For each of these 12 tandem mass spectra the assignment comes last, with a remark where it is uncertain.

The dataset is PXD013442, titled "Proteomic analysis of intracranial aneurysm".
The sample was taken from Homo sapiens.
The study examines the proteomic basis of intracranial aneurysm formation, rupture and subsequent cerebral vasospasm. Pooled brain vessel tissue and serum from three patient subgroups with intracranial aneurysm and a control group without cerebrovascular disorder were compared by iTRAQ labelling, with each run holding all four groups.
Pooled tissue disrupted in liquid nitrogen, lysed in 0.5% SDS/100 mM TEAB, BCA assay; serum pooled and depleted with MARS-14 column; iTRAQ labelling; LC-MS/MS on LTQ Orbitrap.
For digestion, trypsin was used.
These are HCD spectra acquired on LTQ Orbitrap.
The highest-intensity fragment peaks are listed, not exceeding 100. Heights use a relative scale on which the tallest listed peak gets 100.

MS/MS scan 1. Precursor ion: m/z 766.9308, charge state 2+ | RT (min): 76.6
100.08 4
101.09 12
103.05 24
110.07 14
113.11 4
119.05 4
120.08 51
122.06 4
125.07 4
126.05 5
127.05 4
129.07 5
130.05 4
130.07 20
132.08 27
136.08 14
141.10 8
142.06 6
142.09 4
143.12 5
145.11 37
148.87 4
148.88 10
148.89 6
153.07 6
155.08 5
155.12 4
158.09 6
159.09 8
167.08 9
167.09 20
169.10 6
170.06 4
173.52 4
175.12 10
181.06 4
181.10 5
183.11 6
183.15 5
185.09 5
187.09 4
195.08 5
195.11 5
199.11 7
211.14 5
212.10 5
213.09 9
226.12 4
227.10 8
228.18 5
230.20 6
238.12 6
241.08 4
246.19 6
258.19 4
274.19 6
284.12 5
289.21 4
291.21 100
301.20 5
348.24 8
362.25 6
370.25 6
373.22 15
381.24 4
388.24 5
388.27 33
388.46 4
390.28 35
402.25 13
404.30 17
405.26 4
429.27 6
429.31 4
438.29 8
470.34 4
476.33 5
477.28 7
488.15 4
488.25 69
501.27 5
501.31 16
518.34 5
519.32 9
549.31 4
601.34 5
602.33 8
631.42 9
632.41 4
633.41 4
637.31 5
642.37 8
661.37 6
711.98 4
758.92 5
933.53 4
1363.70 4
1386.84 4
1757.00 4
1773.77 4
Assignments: {"y1": 291.21, "y2": 390.28, "y3": 519.32, "y4": 632.41, "b1": 258.19, "b2": 373.22, "b3": 488.25, "y1-NH3": 274.19, "y3-H2O": 501.31, "a1": 230.20, "imm(W)": 159.09, "whole tag": 145.11}
Potential peptides:
* (itraq4)-IDDIWNLEVK(itraq4) | 0.99
Matched intensity: 32%
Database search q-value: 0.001

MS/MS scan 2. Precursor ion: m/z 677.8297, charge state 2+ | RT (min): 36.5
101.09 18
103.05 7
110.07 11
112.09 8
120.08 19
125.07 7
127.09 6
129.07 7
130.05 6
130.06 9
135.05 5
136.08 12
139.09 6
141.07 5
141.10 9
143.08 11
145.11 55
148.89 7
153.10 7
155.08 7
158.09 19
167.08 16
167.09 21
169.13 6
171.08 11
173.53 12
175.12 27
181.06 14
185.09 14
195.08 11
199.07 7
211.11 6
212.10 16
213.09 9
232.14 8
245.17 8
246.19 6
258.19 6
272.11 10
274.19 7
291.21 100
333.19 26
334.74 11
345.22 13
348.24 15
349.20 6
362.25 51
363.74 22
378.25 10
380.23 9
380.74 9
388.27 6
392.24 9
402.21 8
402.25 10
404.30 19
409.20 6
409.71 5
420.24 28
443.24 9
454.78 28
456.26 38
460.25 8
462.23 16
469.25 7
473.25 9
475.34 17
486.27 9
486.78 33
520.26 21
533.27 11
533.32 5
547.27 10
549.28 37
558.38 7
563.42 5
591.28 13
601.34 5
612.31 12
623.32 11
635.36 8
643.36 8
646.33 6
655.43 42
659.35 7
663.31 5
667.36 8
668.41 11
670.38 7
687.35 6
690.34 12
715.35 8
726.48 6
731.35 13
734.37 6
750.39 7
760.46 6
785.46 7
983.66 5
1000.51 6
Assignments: {"y1": 175.12, "y2": 232.14, "y3": 333.19, "y4": 462.23, "y5": 533.27, "b2": 349.20, "b3": 420.24, "b4": 533.32, "y1-NH3": 158.09, "a3": 392.24, "imm(R-NH3)": 112.09, "imm(F)": 120.08, "whole tag": 145.11}
Potential peptides:
* (itraq4)-FGALC(cam)EAETGR | 0.90
Matched intensity: 18%
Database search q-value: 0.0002

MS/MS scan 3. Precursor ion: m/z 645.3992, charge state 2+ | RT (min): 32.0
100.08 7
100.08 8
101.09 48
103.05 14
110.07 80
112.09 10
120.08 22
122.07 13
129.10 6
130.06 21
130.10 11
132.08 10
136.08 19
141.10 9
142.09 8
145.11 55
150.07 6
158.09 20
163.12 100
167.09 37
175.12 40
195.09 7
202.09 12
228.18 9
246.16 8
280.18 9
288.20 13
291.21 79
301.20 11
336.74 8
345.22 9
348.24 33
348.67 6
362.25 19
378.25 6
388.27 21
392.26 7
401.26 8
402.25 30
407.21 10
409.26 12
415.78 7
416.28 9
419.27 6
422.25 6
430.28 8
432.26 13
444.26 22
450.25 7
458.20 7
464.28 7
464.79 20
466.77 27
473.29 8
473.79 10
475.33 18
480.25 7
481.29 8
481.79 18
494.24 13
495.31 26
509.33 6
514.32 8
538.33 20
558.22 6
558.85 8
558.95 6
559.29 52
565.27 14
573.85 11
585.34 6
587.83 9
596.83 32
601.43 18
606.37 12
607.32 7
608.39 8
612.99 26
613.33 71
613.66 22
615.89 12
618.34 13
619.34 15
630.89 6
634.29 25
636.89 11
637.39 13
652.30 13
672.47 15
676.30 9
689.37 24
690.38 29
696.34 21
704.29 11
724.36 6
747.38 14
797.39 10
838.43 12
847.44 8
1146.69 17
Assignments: {"y1": 175.12, "y2": 246.16, "y3": 345.22, "y4": 432.26, "y5": 618.34, "y6": 689.37, "y7²⁺": 481.29, "b3": 601.43, "b4": 672.47, "b4²⁺": 336.74, "b6²⁺": 473.29, "y1-NH3": 158.09, "b6-H2O²⁺": 464.28, "precursor-NH3²⁺": 636.89, "imm(R-NH3)": 112.09, "whole tag": 145.11, "precursor-NH3²⁺ M+1": 637.39}
Potential peptides:
* (itraq4)-ALK(itraq4)AWSVAR | 0.90
Matched intensity: 16%
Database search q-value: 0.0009

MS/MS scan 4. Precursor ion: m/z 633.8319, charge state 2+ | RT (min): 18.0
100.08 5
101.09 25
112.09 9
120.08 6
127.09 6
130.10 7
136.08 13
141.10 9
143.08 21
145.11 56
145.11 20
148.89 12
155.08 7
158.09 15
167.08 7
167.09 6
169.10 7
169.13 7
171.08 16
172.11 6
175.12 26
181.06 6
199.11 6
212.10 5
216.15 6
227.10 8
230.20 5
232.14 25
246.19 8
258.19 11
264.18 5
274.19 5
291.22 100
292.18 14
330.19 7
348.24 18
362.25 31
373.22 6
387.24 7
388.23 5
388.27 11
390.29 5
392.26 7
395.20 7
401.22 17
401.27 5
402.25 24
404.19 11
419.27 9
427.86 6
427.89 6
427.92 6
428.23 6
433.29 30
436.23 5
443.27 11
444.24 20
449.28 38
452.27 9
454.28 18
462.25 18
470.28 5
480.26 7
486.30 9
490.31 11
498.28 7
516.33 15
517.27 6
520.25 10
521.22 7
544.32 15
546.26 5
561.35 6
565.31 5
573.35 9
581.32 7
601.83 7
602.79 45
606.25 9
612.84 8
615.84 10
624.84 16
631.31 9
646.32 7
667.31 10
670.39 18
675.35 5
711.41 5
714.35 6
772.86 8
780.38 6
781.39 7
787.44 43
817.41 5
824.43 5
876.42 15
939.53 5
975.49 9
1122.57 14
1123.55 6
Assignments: {"y1": 175.12, "y6": 675.35, "y9": 876.42, "y10": 975.49, "b1": 292.18, "y1-NH3": 158.09, "a1": 264.18, "imm(R-NH3)": 112.09, "imm(F)": 120.08}
Potential peptides:
* (itraq4)-FVGGSGQVSER | 0.90
Matched intensity: 8%
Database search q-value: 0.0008

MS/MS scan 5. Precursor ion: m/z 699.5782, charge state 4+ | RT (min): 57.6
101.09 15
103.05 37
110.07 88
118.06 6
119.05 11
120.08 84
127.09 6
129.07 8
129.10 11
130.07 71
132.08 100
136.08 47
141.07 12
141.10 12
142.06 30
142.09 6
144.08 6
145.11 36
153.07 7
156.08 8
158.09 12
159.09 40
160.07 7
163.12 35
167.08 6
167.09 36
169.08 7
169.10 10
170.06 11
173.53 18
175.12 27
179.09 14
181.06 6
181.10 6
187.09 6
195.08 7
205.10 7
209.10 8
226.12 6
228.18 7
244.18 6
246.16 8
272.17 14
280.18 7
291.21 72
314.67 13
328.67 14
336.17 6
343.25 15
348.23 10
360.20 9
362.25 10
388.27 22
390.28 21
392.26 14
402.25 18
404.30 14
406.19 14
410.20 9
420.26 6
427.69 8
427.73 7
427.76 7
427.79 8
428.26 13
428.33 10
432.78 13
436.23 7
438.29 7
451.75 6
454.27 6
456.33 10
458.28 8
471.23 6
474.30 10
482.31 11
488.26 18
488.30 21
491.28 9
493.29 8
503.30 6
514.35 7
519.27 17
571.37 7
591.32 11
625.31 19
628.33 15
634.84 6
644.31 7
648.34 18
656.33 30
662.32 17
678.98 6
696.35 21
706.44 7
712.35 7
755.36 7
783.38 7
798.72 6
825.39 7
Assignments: {"y1": 175.12, "y3": 360.20, "y4": 488.26, "y5": 625.31, "y6": 696.35, "y7": 825.39, "b1": 246.16, "b2": 406.19, "b3": 519.27, "b4": 656.33, "b4²⁺": 328.67, "b5²⁺": 410.20, "y1-NH3": 158.09, "y4-NH3": 471.23, "a3": 491.28, "a4": 628.33, "imm(H)": 110.07, "imm(F)": 120.08, "imm(Y)": 136.08, "whole tag": 145.11}
Potential peptides:
* (itraq4)-TC(cam)LHYLGEFGEDQIYEAHQQGR | 0.99
Matched intensity: 31%
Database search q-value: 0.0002

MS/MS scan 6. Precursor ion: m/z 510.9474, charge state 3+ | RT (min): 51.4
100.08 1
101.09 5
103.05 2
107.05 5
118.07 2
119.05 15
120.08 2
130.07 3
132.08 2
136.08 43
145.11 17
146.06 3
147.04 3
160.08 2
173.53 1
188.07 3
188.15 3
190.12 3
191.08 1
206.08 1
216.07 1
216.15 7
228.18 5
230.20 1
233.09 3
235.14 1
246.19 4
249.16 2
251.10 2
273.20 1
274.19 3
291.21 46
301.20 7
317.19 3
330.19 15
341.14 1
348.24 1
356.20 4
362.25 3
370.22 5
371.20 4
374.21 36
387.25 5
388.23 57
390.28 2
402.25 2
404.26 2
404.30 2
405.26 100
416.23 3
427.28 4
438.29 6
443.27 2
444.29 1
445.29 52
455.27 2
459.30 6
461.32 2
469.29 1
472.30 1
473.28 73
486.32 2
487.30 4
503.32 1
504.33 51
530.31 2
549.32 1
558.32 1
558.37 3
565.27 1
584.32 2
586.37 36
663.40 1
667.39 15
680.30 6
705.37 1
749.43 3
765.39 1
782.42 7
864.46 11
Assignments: {"y1": 291.21, "y2": 405.26, "y3": 504.33, "y4": 667.39, "y5": 782.42, "b1": 216.15, "b2": 317.19, "b3": 374.21, "b4": 473.28, "b5": 586.37, "b6": 749.43, "b7": 864.46, "y1-H2O": 273.20, "y1-NH3": 274.19, "y2-H2O": 387.25, "y2-NH3": 388.23, "y3-H2O": 486.32, "y3-NH3": 487.30, "y5-NH3": 765.39, "b3-H2O": 356.20, "b4-H2O": 455.27, "a1": 188.15, "a4": 445.29, "a5": 558.37, "imm(Y)": 136.08, "whole tag": 145.11}
Potential peptides:
* (itraq4)-ATGVLYDYVNK(itraq4) | 0.90
Matched intensity: 78%
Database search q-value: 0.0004

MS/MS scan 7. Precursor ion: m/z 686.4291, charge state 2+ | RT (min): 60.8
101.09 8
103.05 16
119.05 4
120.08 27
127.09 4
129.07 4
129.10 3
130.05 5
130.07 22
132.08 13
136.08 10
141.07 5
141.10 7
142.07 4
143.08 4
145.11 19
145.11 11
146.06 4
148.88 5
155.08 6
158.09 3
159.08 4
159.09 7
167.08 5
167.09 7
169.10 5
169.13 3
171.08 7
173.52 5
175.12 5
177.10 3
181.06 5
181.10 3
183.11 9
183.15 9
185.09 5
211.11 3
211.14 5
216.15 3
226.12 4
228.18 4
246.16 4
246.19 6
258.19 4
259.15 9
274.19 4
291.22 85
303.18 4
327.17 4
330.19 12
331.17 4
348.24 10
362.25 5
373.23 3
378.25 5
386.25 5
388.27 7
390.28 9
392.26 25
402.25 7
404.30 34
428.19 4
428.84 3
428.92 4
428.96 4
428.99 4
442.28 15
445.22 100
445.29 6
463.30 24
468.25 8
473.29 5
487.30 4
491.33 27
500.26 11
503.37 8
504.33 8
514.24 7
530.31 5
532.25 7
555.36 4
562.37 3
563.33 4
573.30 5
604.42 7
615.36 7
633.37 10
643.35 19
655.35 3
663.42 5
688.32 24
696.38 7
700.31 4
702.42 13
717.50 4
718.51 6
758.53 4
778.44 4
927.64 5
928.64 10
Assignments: {"y1": 291.22, "y2": 404.30, "y3": 491.33, "y4": 604.42, "y5": 717.50, "y7": 927.64, "b1": 259.15, "b2": 330.19, "b3": 445.22, "b5": 655.35, "y1-NH3": 274.19, "b3-NH3": 428.19}
Potential peptides:
* (itraq4)-NADPILISLK(itraq4) | 0.99
Matched intensity: 32%
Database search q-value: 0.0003

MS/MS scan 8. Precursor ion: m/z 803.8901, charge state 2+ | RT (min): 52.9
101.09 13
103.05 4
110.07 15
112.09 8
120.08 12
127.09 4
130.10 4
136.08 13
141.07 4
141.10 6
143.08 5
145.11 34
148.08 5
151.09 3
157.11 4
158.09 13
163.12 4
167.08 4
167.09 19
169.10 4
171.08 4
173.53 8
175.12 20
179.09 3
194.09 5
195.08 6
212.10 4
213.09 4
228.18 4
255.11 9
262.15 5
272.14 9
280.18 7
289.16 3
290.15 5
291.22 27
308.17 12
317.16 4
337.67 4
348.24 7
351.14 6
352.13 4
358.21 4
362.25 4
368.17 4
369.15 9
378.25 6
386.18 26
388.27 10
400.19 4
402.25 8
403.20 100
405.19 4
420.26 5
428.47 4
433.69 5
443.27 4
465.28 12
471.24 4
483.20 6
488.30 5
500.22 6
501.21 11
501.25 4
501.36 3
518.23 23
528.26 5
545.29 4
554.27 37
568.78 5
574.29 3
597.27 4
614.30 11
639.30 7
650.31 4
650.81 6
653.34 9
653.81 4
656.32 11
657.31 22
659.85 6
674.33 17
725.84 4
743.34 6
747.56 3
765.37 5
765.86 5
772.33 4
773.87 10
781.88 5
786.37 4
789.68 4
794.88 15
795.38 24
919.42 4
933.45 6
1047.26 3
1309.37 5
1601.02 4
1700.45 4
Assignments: {"y1": 175.12, "y2": 289.16, "y3": 403.20, "y4": 518.23, "y5": 674.33, "y5²⁺": 337.67, "y9²⁺": 568.78, "y10²⁺": 650.31, "b1": 308.17, "b2": 471.24, "b6": 933.45, "y1-H2O": 157.11, "y1-NH3": 158.09, "y2-NH3": 272.14, "y3-NH3": 386.18, "y4-H2O": 500.22, "y4-NH3": 501.21, "y5-H2O": 656.32, "y5-NH3": 657.31, "y6-NH3": 772.33, "b3-H2O": 554.27, "b4-H2O": 653.34, "b9-H2O²⁺": 650.81, "a1": 280.18, "precursor-H2O²⁺": 794.88, "precursor-NH3²⁺": 795.38, "imm(R-NH3)": 112.09, "imm(F)": 120.08, "imm(Y)": 136.08, "whole tag": 145.11}
Potential peptides:
* (itraq4)-YYTVFDRDNNR | 0.99
Matched intensity: 54%
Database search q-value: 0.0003

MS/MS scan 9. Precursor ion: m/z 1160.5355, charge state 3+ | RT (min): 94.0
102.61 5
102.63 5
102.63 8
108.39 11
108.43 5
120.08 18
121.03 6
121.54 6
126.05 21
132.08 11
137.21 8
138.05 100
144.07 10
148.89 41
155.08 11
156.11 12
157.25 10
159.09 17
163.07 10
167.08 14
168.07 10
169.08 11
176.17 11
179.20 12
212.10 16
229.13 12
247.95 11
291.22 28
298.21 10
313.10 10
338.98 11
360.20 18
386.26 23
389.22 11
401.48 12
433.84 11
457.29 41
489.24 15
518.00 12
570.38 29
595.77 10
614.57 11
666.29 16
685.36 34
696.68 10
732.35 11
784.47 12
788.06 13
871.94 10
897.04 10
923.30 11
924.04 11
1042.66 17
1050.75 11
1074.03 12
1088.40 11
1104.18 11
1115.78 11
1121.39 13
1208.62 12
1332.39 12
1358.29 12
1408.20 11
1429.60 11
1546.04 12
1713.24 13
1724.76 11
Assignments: {"y3": 360.20, "y4": 489.24, "y6": 685.36, "b3": 386.26, "b4": 457.29, "b5": 570.38, "b7": 784.47, "y2-NH3": 229.13, "b11-H2O": 1208.62, "imm(W)": 159.09}
Potential peptides:
* (itraq4)-ALGALVDNC(cam)APGLC(cam)PDWEAWDPNQPVENAR | 0.60
* something else | 0.40

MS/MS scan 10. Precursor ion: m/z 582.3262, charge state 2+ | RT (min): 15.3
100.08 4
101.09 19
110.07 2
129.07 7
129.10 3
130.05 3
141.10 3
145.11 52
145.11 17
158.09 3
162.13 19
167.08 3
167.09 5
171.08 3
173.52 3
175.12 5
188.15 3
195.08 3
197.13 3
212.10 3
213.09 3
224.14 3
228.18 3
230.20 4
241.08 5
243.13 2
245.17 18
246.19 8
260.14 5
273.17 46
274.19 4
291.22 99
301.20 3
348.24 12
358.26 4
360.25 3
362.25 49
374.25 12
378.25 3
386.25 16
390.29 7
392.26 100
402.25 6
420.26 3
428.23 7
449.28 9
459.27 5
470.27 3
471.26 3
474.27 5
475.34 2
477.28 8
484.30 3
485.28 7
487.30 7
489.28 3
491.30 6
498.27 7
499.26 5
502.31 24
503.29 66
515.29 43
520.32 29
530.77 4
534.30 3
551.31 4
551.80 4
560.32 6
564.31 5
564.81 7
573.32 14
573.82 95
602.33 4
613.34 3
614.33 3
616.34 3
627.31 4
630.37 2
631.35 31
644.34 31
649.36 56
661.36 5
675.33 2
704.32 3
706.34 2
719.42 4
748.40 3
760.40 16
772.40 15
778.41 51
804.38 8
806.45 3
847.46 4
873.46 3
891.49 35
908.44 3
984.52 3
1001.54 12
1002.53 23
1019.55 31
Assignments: {"y1": 291.22, "y2": 392.26, "y3": 520.32, "y4": 649.36, "y5": 778.41, "y6": 891.49, "b1": 273.17, "b2": 386.25, "b3": 515.29, "b4": 644.34, "b5": 772.40, "y1-NH3": 274.19, "y2-H2O": 374.25, "y3-H2O": 502.31, "y3-NH3": 503.29, "y4-H2O": 631.35, "y5-H2O": 760.40, "b3-NH3": 498.27, "b4-NH3": 627.31, "a1": 245.17, "a2": 358.26, "a3": 487.30, "a4": 616.34, "precursor-H2O²⁺": 573.32, "precursor-NH3²⁺": 573.82, "int. IE": 243.13, "whole tag": 145.11}
Potential peptides:
* (itraq4)-QIEEQTK(itraq4) | 0.99
Matched intensity: 66%
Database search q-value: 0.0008

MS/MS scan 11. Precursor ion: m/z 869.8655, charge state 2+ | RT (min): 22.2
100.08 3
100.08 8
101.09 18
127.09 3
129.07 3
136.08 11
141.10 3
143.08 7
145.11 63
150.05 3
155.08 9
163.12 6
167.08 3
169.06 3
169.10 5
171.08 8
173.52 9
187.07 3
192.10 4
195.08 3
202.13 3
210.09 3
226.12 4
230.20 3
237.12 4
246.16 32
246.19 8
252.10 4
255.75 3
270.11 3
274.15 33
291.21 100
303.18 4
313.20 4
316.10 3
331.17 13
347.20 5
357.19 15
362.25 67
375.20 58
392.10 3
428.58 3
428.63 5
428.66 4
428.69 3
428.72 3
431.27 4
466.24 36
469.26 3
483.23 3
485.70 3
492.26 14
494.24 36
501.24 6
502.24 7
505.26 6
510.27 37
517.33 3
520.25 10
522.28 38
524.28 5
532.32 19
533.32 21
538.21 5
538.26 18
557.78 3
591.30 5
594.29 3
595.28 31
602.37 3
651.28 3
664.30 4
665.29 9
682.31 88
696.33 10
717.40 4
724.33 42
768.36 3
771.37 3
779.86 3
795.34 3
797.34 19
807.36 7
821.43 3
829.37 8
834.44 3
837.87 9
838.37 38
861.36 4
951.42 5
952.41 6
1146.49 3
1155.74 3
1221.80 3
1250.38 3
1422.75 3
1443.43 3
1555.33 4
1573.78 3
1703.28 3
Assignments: {"y1": 291.21, "y2": 362.25, "y3": 522.28, "y4": 682.31, "y5": 797.34, "b1": 274.15, "b2": 375.20, "b3": 538.26, "b4": 595.28, "b5": 724.33, "y3-NH3": 505.26, "y4-H2O": 664.30, "y4-NH3": 665.29, "y7-CH4SO": 951.42, "b2-H2O": 357.19, "b3-H2O": 520.25, "b6-CH4SO": 807.36, "a1": 246.16, "a2": 347.20, "a3": 510.27, "a5": 696.33, "precursor-CH4SO²⁺": 837.87, "precursor-NH3²⁺": 861.36, "int. GE-H2O": 169.06, "int. GE": 187.07, "int. C(cam)C(cam)A": 392.10, "imm(Y)": 136.08, "whole tag": 145.11, "y7-CH4SO M+1": 952.41}
Potential peptides:
* (itraq4)-ETYGEM(ox)ADC(cam)C(cam)AK(itraq4) | 0.99
Matched intensity: 62%
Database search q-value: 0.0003

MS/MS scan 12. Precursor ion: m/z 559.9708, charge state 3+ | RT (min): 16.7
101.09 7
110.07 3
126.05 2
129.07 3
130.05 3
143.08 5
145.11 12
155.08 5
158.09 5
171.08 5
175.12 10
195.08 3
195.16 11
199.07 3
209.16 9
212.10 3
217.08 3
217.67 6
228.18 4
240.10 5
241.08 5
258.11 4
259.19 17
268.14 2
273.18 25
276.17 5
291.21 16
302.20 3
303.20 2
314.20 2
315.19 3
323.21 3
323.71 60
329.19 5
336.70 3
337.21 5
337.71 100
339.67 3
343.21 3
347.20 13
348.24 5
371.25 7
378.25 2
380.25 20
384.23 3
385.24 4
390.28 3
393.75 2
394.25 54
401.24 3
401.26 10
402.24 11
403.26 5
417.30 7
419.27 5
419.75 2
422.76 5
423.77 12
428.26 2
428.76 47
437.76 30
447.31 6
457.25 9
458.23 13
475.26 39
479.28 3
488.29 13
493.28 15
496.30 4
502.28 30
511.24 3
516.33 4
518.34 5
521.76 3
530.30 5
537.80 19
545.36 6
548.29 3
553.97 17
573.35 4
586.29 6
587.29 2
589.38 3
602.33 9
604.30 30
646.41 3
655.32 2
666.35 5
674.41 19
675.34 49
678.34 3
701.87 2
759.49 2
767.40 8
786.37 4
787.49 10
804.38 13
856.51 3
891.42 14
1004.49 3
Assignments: {"y1": 175.12, "y2": 276.17, "y3": 347.20, "y4": 475.26, "y5": 604.30, "y6": 675.34, "y7": 804.38, "y8": 891.42, "y9": 1004.49, "b1": 417.30, "b1²⁺": 209.16, "b2": 545.36, "b2²⁺": 273.18, "b3": 674.41, "b3²⁺": 337.71, "b4": 787.49, "b4²⁺": 394.25, "b5²⁺": 437.76, "b6²⁺": 502.28, "b7²⁺": 537.80, "b8²⁺": 602.33, "b9²⁺": 666.35, "b10²⁺": 701.87, "y1-NH3": 158.09, "y3-H2O": 329.19, "y4-H2O": 457.25, "y4-NH3": 458.23, "y5-H2O": 586.29, "y7-H2O": 786.37, "b4-H2O²⁺": 385.24, "b5-H2O": 856.51, "b5-H2O²⁺": 428.76, "b6-H2O²⁺": 493.28, "a3": 646.41, "a4": 759.49, "precursor-H2O³⁺": 553.97, "int. SE-H2O": 199.07, "int. SE": 217.08, "int. QE-H2O": 240.10, "int. QE": 258.11, "whole tag": 145.11}
Potential peptides:
* (itraq4)-K(itraq4)QELSEAEQATR | 0.99
Matched intensity: 65%
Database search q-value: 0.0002